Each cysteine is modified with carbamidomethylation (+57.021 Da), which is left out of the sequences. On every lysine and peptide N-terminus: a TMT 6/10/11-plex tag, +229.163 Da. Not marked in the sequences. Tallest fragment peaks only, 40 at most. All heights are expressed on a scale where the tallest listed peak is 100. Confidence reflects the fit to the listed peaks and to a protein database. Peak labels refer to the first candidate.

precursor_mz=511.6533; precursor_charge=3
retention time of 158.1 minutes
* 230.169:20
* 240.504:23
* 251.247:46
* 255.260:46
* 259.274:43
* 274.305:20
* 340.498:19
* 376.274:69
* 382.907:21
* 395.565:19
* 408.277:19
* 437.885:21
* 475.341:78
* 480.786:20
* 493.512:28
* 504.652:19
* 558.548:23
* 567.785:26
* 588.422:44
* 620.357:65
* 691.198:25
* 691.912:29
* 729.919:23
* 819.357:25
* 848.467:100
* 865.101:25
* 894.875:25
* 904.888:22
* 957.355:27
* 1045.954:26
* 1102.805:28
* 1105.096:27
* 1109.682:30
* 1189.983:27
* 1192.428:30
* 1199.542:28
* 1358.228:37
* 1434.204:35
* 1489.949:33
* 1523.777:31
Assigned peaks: 376.274 is y1, 475.341 is y2, 588.422 is y3, 620.357 is b4, 848.467 is b6, 230.169 is intact tag
Match: LYGGLDPLVK
ID confidence: near certain
Alternatives: -
PTMs: only the fixed ones
Molecular formula: C67[13C]8H123N13[15N]2O18
Calculated mass: 1531.9380 Da
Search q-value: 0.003

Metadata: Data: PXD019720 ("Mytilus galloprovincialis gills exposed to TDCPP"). Sample: Mytilus galloprovincialis. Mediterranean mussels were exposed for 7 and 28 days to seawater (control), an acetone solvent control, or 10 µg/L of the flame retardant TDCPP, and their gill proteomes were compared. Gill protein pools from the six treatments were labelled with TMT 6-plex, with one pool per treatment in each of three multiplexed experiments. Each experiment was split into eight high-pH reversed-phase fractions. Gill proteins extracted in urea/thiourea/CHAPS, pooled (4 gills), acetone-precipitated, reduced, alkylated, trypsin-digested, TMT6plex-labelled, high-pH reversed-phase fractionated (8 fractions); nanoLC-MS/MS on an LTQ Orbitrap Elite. Digested with trypsin. Instrument = LTQ Orbitrap Elite.